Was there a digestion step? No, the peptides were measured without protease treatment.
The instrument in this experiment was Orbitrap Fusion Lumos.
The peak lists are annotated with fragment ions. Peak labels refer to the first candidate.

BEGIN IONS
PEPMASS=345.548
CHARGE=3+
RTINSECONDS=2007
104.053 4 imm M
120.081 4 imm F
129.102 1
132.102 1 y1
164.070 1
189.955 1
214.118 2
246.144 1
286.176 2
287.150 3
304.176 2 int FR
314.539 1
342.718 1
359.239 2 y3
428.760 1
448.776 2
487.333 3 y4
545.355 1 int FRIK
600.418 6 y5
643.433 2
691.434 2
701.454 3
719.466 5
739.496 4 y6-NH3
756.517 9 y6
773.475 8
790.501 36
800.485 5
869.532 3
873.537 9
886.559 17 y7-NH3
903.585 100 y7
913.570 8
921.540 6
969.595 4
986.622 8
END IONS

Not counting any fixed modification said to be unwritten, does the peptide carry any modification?
No, none to report.

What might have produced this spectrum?
1. MFRIKRAL: 99%

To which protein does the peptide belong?
Cytochrome b-c1 complex subunit 7 (UQCRB, P14927), residues 60 to 67.